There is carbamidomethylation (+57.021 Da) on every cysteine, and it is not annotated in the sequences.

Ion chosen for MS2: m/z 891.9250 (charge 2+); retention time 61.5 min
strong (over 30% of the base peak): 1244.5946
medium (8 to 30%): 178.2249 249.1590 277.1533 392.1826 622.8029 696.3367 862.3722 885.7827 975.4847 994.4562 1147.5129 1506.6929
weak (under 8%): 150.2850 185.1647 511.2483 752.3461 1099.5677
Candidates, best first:
1. IYDFPATLEDAAEEAK - very likely, 90%
Modifications: none
Monoisotopic mass: 1781.8360 Da
Mass error: -0.3 ppm
Matched intensity: 75%
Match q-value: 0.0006
Protein match: Protein peanut (pnut, P40797)
Location: 315-330
Protein's organism: Drosophila melanogaster
Residues the ladder does not order: I1-Y2, P5-L8, E9-K16
Fragment ions: a2 249.16; b2 277.15; b3 392.18; y12++ 622.80; y13++ 696.34; y8 862.37; b10-H2O 1147.51; y12 1244.59; y14 1506.69

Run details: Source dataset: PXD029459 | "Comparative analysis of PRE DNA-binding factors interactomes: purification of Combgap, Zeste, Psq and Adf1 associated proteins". Sample origin: Drosophila melanogaster. Conditions of this sample: strain: S2 cells; material: nuclear extract; extract: immunoprecipitation eluate. Digestion: trypsin. MS instrument: Orbitrap Fusion Lumos.